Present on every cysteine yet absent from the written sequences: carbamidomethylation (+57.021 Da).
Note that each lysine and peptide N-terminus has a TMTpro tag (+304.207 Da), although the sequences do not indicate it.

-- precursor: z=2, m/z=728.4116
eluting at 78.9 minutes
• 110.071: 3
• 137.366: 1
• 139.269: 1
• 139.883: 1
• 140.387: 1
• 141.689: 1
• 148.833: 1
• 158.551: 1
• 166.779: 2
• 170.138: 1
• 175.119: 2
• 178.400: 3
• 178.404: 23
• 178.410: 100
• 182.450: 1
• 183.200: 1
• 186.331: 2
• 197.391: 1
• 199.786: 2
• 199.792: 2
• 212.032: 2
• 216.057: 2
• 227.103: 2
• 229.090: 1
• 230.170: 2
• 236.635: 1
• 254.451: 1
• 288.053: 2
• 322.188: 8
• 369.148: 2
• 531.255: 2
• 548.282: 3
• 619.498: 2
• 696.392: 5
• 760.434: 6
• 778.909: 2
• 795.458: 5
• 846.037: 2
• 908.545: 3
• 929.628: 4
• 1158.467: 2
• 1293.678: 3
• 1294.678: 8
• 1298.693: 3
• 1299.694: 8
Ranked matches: {"YIDVLPEFR": "80%"}
Neutral mass: 1454.809 Da
Assigned peaks: y1+ at 175.119 | y2+ at 322.188 | y4-NH3+ at 531.255 | y4+ at 548.282 | b3+ at 696.392 | y6+ at 760.434 | b4+ at 795.458 | b5+ at 908.545

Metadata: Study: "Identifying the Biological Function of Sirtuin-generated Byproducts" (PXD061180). This sample is of Homo sapiens origin. Sample details: strain: HCT116; material: cell lysate; extract: soluble fraction after 48-58 °C heat gradient; multiplexed treatments: water control, O-acetyl-ADP-ribose, ADP-ribose, nicotinamide, NAD, AMP (1 mM each). The protease used was trypsin. Peptides were fragmented with HCD and the spectra were recorded on Orbitrap Fusion Lumos.